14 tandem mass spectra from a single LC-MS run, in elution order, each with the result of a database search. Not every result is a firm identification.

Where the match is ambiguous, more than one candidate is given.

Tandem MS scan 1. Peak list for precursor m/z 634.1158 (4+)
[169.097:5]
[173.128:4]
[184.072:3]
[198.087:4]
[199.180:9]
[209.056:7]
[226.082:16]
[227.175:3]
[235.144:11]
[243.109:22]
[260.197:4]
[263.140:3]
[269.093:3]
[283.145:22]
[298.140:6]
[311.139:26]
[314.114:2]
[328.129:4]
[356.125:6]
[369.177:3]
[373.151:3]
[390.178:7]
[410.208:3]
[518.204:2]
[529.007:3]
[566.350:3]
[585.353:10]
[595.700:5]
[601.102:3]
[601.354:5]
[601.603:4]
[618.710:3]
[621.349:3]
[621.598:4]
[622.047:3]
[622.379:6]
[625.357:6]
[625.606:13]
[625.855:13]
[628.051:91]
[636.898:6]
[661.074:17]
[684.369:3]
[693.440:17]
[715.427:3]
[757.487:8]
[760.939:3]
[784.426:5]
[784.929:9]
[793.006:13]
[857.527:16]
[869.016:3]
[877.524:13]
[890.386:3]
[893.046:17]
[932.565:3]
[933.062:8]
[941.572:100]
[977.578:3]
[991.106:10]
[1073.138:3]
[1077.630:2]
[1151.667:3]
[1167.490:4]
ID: NQFYVPAEAKLAFVVRIRGINK (good, 90%)
PTMs: none | Protein: Large ribosomal subunit protein uL30 (RpL7, P32100) | Protein positions: 82-103 | Species: Drosophila melanogaster | Observed mass: 2532.434 Da
Peaks accounted for:
y(11) 2+: 636.898
y(12) 2+: 693.440
y(13) 2+: 757.487
y(14) 2+: 793.006
y(14) 3+: 529.007
y(15) 2+: 857.527
y(16) 2+: 893.046
y(16) 3+: 595.700
y(17) 2+: 941.572
y(17) 3+: 628.051
y(18) 2+: 991.106
y(18) 3+: 661.074
y(19) 3+: 715.427
b(2): 243.109
b(3): 390.178
y(17)-H2O 2+: 932.565
y(17)-NH3 2+: 933.062
b(2)-NH3: 226.082
b(3)-NH3: 373.151
int(PA): 169.097
int(YV-CO): 235.144
int(YV): 263.140
int(FY-CO): 283.145
int(PAE): 298.140
int(FY): 311.139
int(PAEA): 369.177
int(FYV): 410.208

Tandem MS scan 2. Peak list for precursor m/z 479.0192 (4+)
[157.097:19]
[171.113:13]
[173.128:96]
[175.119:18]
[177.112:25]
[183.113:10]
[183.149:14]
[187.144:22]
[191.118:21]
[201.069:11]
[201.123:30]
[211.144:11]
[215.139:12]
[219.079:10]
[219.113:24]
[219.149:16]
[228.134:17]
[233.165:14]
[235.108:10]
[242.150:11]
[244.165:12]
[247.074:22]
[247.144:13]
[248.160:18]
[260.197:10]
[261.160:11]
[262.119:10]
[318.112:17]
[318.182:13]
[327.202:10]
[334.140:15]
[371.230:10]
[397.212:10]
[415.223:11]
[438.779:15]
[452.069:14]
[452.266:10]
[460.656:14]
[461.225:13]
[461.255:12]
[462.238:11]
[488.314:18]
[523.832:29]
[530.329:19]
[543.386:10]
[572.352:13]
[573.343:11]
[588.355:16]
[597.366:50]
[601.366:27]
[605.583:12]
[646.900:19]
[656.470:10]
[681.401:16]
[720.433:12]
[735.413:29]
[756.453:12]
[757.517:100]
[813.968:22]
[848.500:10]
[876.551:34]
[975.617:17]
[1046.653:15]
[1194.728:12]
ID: GVMDAFVFAVGTKKTITK (good, 90%)
PTMs: none | Observed mass: 1912.048 Da
Peaks accounted for:
y(2): 248.160
y(8): 876.551
y(8) 2+: 438.779
y(9): 975.617
y(9) 2+: 488.314
y(10): 1046.653
y(10) 2+: 523.832
y(11) 2+: 597.366
y(12) 2+: 646.900
y(13) 2+: 720.433
b(2): 157.097
y(11)-H2O 2+: 588.355
int(AVG): 228.134
int(MDA): 318.112
int(AFV): 318.182
int(DAF): 334.140

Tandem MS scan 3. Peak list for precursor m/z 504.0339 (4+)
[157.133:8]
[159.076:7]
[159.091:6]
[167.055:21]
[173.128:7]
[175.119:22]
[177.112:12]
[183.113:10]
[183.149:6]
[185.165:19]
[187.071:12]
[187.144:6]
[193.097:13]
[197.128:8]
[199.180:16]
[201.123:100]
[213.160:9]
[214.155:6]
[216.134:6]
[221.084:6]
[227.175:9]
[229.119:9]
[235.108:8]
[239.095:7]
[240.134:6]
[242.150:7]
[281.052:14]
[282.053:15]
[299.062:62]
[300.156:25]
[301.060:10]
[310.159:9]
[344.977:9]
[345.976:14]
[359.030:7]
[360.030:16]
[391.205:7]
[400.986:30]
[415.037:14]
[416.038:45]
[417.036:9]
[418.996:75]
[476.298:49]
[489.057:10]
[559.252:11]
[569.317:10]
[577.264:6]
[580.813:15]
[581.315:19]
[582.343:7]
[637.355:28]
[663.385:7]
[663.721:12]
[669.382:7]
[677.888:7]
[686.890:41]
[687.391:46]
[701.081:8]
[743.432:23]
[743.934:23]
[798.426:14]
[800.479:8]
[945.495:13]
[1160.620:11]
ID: DLDALIVISKFEHTQKR (firm, 99%)
PTMs: none | Observed mass: 2012.106 Da
Peaks accounted for:
y(1): 175.119
y(5): 669.382
y(6): 798.426
y(7): 945.495
y(9): 1160.620
y(9) 2+: 580.813
y(10) 2+: 637.355
y(11) 2+: 686.890
y(12) 2+: 743.432
b(2): 229.119
y(6)-NH3 2+: 391.205
y(11)-H2O 2+: 677.888
a(2): 201.123
int(LDA): 300.156
y(9) 2+ isotope: 581.315
y(11) 2+ isotope: 687.391
y(12) 2+ isotope: 743.934

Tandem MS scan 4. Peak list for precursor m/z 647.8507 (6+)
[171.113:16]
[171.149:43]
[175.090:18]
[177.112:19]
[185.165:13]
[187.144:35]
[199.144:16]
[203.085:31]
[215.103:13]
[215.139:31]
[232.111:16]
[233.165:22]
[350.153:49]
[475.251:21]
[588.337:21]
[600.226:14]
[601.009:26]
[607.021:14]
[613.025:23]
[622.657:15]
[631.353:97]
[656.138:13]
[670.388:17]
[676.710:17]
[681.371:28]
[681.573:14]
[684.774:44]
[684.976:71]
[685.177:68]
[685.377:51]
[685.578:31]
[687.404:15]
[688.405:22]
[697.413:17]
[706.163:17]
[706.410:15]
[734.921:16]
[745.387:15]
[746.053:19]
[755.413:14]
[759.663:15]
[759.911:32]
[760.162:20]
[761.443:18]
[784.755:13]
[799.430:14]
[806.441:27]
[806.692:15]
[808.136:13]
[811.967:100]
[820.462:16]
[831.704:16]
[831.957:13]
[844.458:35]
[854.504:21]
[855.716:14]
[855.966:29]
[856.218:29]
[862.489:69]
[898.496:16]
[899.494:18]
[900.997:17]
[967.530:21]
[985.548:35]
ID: MAFLPTDGNDAQSSKKQLILARSVLEVAVEHSVLSK (tentative, 60%)
Observed mass: 3881.061 Da
Peaks accounted for:
y(6): 670.388
y(7): 799.430
y(8): 898.496
y(16) 2+: 862.489
y(17) 3+: 613.025
y(19) 3+: 688.405
b(2): 203.085
b(3): 350.153
y(4)-NH3 2+: 215.139
a(2): 175.090
y(8) isotope: 899.494

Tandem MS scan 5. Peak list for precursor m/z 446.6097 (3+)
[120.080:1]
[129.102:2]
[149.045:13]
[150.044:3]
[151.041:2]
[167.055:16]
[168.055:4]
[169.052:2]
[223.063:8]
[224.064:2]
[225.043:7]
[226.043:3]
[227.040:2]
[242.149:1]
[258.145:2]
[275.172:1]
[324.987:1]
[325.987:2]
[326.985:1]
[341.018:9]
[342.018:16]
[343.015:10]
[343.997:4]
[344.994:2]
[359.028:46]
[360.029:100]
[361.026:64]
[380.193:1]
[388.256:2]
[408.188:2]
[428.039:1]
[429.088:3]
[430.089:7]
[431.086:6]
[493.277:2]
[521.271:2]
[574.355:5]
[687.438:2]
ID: NGPGVLLLSVLQK (good, 90%)
PTMs: none | Observed mass: 1336.807 Da
Peaks accounted for:
y(2): 275.172
y(3): 388.256
y(5): 574.355
y(6): 687.438
y(1)-H2O: 129.102
y(2)-NH3: 258.145
b(5)-NH3: 408.188
b(6)-NH3: 521.271

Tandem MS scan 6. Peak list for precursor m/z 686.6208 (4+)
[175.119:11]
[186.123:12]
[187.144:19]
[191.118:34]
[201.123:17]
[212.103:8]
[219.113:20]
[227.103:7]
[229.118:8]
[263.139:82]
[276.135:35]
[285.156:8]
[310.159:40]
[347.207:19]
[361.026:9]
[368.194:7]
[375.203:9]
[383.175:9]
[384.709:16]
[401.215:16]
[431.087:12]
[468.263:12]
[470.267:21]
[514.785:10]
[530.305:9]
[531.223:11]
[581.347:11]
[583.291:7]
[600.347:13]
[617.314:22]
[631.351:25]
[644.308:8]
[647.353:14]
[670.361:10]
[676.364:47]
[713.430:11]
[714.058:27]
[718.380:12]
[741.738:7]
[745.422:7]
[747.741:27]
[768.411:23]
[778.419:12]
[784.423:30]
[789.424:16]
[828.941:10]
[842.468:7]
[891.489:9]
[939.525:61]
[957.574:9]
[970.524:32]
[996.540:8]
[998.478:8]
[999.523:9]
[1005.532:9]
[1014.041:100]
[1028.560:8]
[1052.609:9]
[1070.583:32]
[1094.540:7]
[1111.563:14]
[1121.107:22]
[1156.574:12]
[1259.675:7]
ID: AFGVQTISGTGALRVAADFLHTQLNR (firm, 99%)
PTMs: none | Protein: Aspartate aminotransferase, cytoplasmic (Got1, Q8IHB4) | Protein positions: 130-155 | Species: Drosophila melanogaster | Observed mass: 2742.454 Da
Peaks accounted for:
y(1): 175.119
y(4): 530.305
y(5): 631.351
y(6): 768.411
y(6) 2+: 384.709
y(8): 1028.560
y(8) 2+: 514.785
y(16) 2+: 891.489
y(18) 2+: 970.524
y(18) 3+: 647.353
y(19) 2+: 1014.041
y(19) 3+: 676.364
y(20) 2+: 1070.583
y(20) 3+: 714.058
y(21) 2+: 1121.107
y(21) 3+: 747.741
b(2): 219.113
b(3): 276.135
b(4): 375.203
y(19)-NH3 2+: 1005.532
a(2): 191.118
a(4): 347.207
int(IS): 201.123
int(GVQ): 285.156

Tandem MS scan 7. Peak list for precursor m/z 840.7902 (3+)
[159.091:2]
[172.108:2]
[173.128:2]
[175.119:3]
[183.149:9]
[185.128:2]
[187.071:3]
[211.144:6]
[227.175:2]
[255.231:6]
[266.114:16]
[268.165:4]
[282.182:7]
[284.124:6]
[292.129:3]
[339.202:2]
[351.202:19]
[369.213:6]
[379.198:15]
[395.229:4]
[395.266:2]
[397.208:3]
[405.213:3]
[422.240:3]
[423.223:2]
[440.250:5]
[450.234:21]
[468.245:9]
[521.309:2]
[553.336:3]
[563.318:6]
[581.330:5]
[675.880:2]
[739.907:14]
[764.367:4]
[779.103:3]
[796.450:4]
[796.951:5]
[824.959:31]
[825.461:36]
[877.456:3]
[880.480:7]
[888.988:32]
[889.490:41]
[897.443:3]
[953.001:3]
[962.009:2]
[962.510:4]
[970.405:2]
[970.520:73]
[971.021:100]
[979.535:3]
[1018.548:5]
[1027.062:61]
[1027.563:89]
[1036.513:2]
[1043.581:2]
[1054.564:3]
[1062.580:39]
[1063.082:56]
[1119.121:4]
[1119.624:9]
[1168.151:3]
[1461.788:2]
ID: EGPLALYQGIGAALLRQATYTTGR (firm, 99%)
PTMs: none | Protein: Mitochondrial 2-oxoglutarate/malate carrier protein (Dmel\CG1907, Q9VAJ9) | Protein positions: 71-94 | Species: Drosophila melanogaster | Observed mass: 2519.349 Da
Peaks accounted for:
y(1): 175.119
y(8): 897.443
y(12) 2+: 675.880
y(14) 2+: 739.907
y(15) 2+: 796.450
y(16) 2+: 824.959
y(17) 2+: 888.988
y(18) 2+: 970.520
y(19) 2+: 1027.062
y(20) 2+: 1062.580
y(21) 2+: 1119.121
b(2): 187.071
b(3): 284.124
b(4): 397.208
b(5): 468.245
b(6): 581.330
y(9)-NH3: 1036.513
y(14)-NH3: 1461.788
y(17)-NH3 2+: 880.480
y(18)-NH3 2+: 962.009
y(19)-NH3 2+: 1018.548
b(3)-H2O: 266.114
b(4)-H2O: 379.198
b(5)-H2O: 450.234
b(6)-H2O: 563.318
a(4): 369.213
a(5): 440.250
a(6): 553.336
int(PL-CO): 183.149
int(LA): 185.128
int(PL): 211.144
int(LL): 227.175
int(GPL): 268.165
int(PLA): 282.182
int(YQ): 292.129
int(GPLA): 339.202
int(PLAL): 395.266
int(LYQ): 405.213
y(15) 2+ isotope: 796.951
y(16) 2+ isotope: 825.461
y(17) 2+ isotope: 889.490
y(18)-NH3 2+ isotope: 962.510
y(18) 2+ isotope: 971.021
y(19) 2+ isotope: 1027.563
y(20) 2+ isotope: 1063.082
y(21) 2+ isotope: 1119.624

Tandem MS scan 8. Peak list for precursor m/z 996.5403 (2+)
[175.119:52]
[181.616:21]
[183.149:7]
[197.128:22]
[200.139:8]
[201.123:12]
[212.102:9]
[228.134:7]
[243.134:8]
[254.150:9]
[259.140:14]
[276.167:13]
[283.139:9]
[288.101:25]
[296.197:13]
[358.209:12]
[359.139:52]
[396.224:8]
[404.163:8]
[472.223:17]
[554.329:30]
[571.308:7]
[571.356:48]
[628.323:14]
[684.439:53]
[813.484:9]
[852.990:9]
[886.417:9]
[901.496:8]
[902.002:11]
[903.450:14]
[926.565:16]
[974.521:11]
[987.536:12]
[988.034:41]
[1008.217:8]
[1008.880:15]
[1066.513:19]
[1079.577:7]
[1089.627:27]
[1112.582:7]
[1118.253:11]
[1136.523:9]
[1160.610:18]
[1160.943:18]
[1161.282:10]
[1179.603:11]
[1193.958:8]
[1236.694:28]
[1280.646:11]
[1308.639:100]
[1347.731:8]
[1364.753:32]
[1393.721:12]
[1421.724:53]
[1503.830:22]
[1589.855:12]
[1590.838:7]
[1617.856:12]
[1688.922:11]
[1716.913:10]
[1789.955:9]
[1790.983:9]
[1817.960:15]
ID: [+42.0106]-MNALRQFYLEIPVVTR (firm, 99%)
PTMs: acetylation on the N-terminus | Protein: Derlin (Der-2, Q9VEU2) | Protein positions: 1-16 | Species: Drosophila melanogaster | Observed mass: 1991.066 Da
Peaks accounted for:
y(1): 175.119
y(2): 276.167
y(5): 571.356
y(6): 684.439
y(7): 813.484
y(8): 926.565
y(9): 1089.627
y(10): 1236.694
y(11): 1364.753
y(14) 2+: 852.990
b(2): 288.101
b(3): 359.139
b(4): 472.223
b(5): 628.323
b(7): 903.450
b(8): 1066.513
b(9): 1179.603
b(10): 1308.639
b(11): 1421.724
b(13): 1617.856
b(14): 1716.913
b(15): 1817.960
y(2)-NH3: 259.140
y(3)-NH3: 358.209
y(5)-NH3: 554.329
y(11)-NH3: 1347.731
y(12)-NH3: 1503.830
y(15)-NH3 2+: 901.496
b(7)-NH3: 886.417
a(10): 1280.646
a(11): 1393.721
a(13): 1589.855
a(14): 1688.922
a(15): 1789.955
precursor-H2O 2+: 987.536
precursor-NH3 2+: 988.034
int(PV): 197.128
int(VT): 201.123
int(LE): 243.134
int(PVV): 296.197
y(15)-NH3 2+ isotope: 902.002

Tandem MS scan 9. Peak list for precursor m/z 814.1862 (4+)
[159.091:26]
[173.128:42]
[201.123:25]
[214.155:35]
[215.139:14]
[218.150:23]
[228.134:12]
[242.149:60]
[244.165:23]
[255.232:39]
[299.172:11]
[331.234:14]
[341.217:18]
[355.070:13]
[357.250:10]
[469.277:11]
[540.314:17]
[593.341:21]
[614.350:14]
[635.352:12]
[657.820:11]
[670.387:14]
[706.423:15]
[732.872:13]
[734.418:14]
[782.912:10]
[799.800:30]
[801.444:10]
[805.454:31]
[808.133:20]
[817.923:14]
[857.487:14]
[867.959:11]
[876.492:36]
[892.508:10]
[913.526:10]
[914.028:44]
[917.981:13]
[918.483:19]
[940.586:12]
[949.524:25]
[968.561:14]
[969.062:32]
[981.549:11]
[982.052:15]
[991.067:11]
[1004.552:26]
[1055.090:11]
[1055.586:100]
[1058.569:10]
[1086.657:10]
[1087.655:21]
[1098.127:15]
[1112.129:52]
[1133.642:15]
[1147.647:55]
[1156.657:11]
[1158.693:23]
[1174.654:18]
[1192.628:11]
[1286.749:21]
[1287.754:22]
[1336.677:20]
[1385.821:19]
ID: SLEEFKKELTTLTVAVQGSGWGWLGFNKK (good, 90%)
PTMs: none | Protein: Superoxide dismutase [Mn], mitochondrial (Sod2, Q00637) | Protein positions: 119-147 | Species: Drosophila melanogaster | Observed mass: 3252.716 Da
Peaks accounted for:
y(5): 593.341
y(6): 706.423
y(7): 892.508
y(8): 949.524
y(10): 1192.628
y(12): 1336.677
y(13) 2+: 732.872
y(15) 2+: 817.923
y(17) 2+: 917.981
b(2): 201.123
b(14)-H2O 2+: 801.444
a(2): 173.128
immonium W: 159.091
y(17) 2+ isotope: 918.483
Probable co-eluting peptide: ENQKPLLGIC[+57.0215]LGLQAAVIEFAR/3 at m/z 814.12, with y(5) 635.352, y(6) 734.418, y(7) 805.454, y(8) 876.492, y(9) 1004.552, y(11) 1174.654

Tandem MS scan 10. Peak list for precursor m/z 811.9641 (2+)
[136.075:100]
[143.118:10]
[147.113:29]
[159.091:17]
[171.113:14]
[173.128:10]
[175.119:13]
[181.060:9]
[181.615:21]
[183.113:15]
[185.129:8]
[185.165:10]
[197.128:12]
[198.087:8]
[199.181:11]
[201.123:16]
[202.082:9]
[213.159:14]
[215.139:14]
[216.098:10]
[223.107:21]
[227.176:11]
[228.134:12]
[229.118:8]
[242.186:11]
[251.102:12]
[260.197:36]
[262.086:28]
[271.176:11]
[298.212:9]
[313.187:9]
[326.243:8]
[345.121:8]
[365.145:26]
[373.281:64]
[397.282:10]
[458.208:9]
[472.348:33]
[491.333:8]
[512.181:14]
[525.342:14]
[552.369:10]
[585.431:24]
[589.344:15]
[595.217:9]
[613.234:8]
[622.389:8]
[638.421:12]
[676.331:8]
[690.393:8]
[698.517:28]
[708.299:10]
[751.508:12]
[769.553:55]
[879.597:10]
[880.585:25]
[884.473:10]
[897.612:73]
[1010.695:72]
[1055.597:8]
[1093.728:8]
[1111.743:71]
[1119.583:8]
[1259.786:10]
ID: YSNM[+15.9949]TLQALLVLLK (firm, 99%)
PTMs: oxidation on M4 | Protein: Vesicle-fusing ATPase 1 (comt, P46461) | Protein positions: 618-631 | Species: Drosophila melanogaster | Observed mass: 1621.914 Da
Peaks accounted for:
y(1): 147.113
y(2): 260.197
y(3): 373.281
y(4): 472.348
y(5): 585.431
y(6): 698.517
y(7): 769.553
y(8): 897.612
y(9): 1010.695
y(10): 1111.743
b(2): 251.102
b(3): 365.145
b(4): 512.181
b(5): 613.234
y(2)-H2O: 242.186
y(8)-NH3: 880.585
y(10)-H2O: 1093.728
b(5)-H2O: 595.217
b(6)-H2O: 708.299
a(2): 223.107
int(AL): 185.129
int(LV-CO): 185.165
int(TL-H2O): 197.128
int(LL-CO): 199.181
int(SN): 202.082
int(LV): 213.159
int(TL): 215.139
int(LL): 227.176
int(NM[+15.9949]): 262.086
int(ALL): 298.212
int(LQA): 313.187
int(LLV): 326.243
int(ALLV): 397.282
immonium Y: 136.075

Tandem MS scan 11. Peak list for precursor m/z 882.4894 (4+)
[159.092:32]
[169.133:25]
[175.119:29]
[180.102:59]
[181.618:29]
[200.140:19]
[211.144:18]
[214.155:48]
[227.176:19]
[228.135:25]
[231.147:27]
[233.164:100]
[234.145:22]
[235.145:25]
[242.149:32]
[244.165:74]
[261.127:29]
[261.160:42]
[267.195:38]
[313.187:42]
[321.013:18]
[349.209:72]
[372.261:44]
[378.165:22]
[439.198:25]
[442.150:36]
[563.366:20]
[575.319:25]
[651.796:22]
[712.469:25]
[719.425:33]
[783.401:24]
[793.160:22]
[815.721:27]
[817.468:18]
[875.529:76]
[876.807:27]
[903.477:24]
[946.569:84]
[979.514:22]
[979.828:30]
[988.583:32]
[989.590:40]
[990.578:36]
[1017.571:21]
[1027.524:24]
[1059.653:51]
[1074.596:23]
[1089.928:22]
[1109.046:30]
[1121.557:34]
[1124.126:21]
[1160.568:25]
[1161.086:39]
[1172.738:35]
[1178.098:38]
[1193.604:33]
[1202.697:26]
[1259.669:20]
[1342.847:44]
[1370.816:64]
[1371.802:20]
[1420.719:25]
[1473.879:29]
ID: IFNGTTMSGRANVAKATYAVMGLLIAYQVLKPK (good, 90%)
PTMs: none | Protein: Neb-cGP, isoform A (Neb-cGP, Q9W2U8) | Protein positions: 14-46 | Species: Drosophila melanogaster | Observed mass: 3525.928 Da
Peaks accounted for:
y(2): 244.165
y(3): 372.261
y(6): 712.469
y(7): 875.529
y(8): 946.569
y(9): 1059.653
y(10): 1172.738
y(12): 1342.847
y(13): 1473.879
b(2): 261.160
b(20) 2+: 1027.524
b(22) 2+: 1121.557
b(23) 2+: 1178.098
a(2): 233.164

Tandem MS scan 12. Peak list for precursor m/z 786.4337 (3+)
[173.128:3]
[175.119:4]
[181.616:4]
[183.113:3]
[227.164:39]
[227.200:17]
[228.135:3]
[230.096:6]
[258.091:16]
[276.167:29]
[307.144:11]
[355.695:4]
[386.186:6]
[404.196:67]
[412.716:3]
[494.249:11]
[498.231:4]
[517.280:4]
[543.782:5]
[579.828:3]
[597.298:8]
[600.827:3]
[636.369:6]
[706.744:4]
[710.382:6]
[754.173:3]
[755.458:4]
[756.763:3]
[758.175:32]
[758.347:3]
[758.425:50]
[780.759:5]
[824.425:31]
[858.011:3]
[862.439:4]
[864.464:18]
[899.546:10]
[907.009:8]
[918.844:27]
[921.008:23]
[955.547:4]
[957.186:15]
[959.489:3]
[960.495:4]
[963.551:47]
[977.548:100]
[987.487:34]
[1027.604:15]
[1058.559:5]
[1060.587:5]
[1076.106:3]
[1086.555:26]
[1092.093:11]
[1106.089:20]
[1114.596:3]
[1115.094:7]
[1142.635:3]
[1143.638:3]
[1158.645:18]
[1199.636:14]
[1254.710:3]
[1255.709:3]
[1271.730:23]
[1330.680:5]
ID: [-17.0265]-QETRVLNYVLMQLRLLPC[+57.0215]K (firm, 99%)
PTMs: cyclisation to pyroglutamate on the N-terminus and carbamidomethylation on C18 | Protein: Ran GTPase-activating protein (RanGAP, Q9VIW3) | Protein positions: 535-553 | Species: Drosophila melanogaster | Observed mass: 2356.279 Da
Peaks accounted for:
y(2): 307.144
y(3): 404.196
y(4): 517.280
y(7): 899.546
y(8): 1027.604
y(9): 1158.645
y(9) 2+: 579.828
y(10): 1271.730
y(10) 2+: 636.369
b(4): 498.231
b(5): 597.298
b(6): 710.382
b(6) 2+: 355.695
b(7): 824.425
b(7) 2+: 412.716
b(8): 987.487
b(8) 2+: 494.249
b(9): 1086.555
b(9) 2+: 543.782
b(10): 1199.636
b(11): 1330.680
b(14) 2+: 864.464
b(15) 2+: 921.008
b(16) 2+: 977.548
b(18) 2+: 1106.089
y(3)-H2O: 386.186
y(10)-NH3: 1254.710
a(8): 959.489
a(9): 1058.559
precursor-NH3 3+: 780.759
int(LN): 228.135
int(PC[+57.0215]-CO): 230.096
int(PC[+57.0215]): 258.091
a(8) isotope: 960.495
y(10)-NH3 isotope: 1255.709

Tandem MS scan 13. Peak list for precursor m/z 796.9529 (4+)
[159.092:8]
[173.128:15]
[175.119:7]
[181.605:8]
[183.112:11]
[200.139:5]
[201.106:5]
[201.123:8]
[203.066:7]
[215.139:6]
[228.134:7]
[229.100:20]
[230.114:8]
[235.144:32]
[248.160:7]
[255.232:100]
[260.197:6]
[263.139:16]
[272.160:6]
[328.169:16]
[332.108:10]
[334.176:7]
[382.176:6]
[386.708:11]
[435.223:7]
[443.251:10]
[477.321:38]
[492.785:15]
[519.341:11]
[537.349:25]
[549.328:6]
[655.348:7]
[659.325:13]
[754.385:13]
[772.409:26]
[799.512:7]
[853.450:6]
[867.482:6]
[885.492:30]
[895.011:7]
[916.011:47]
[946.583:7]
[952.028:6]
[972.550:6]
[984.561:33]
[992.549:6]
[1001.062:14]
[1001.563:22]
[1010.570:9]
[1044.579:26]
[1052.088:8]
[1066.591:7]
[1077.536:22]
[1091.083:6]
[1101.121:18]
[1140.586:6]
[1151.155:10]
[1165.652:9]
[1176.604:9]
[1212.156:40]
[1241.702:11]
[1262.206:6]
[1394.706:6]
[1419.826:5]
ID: NYRPQILVLSGLPNTRPVLVDLAYMLTK (good, 90%)
PTMs: none | Protein: Sodium chloride cotransporter 69, isoform E (Ncc69, M9PI37) | Protein positions: 709-736 | Species: Drosophila melanogaster | Observed mass: 3183.782 Da
Peaks accounted for:
y(2): 248.160
y(5): 655.348
y(15) 2+: 867.482
y(16) 2+: 916.011
y(17) 2+: 972.550
y(18) 2+: 1001.062
y(19) 2+: 1044.579
y(20) 2+: 1101.121
b(5): 659.325
b(6): 772.409
b(6) 2+: 386.708
b(7): 885.492
b(7) 2+: 443.251
b(8): 984.561
b(8) 2+: 492.785
b(9) 2+: 549.328
b(11): 1241.702
y(18)-NH3 2+: 992.549
b(17)-NH3 2+: 952.028
b(18)-NH3 2+: 1001.563

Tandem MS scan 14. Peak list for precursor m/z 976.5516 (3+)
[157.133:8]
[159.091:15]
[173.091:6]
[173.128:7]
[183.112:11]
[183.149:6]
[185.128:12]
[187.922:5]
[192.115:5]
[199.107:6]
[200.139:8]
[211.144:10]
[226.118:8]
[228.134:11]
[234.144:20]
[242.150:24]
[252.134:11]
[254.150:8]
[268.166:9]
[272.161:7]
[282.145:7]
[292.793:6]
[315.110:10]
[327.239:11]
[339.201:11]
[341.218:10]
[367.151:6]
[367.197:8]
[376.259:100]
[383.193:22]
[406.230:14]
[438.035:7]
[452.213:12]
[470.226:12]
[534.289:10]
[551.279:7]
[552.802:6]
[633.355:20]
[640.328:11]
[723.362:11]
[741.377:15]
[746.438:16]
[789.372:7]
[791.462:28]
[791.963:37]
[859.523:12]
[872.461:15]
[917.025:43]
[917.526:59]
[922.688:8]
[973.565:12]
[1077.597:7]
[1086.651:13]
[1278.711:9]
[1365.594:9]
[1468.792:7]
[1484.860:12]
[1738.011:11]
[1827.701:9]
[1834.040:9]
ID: ALGLPGLDSVATPPGPPTTVLNLIVQTASK (good, 90%)
PTMs: none | Observed mass: 2926.633 Da
Peaks accounted for:
y(2): 234.144
y(4): 406.230
y(5): 534.289
y(6): 633.355
y(7): 746.438
y(8): 859.523
y(9): 973.565
y(10): 1086.651
y(14): 1484.860
y(15) 2+: 791.462
y(18) 2+: 917.025
b(2): 185.128
b(3): 242.150
b(12)-H2O: 1077.597
a(2): 157.133
int(PPG): 252.134
int(VAT-H2O): 254.150
int(GLP): 268.166
int(VAT): 272.161
int(LNL): 341.218
int(ATPP): 367.197
int(PGLD): 383.193
int(PGLDS): 470.226
int(PGPPTT): 551.279
y(15) 2+ isotope: 791.963
y(18) 2+ isotope: 917.526

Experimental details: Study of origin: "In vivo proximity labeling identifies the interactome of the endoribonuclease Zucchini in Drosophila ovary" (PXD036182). The sample derives from Drosophila melanogaster. Sample conditions: material: ovary; genotype: transgenic Zucchini-TurboID; treatment: bait: Zucchini-TurboID; extract: streptavidin-enriched biotinylated peptides. Proteolysis was carried out with trypsin. Instrument used: Orbitrap Eclipse. Fragmentation used: HCD.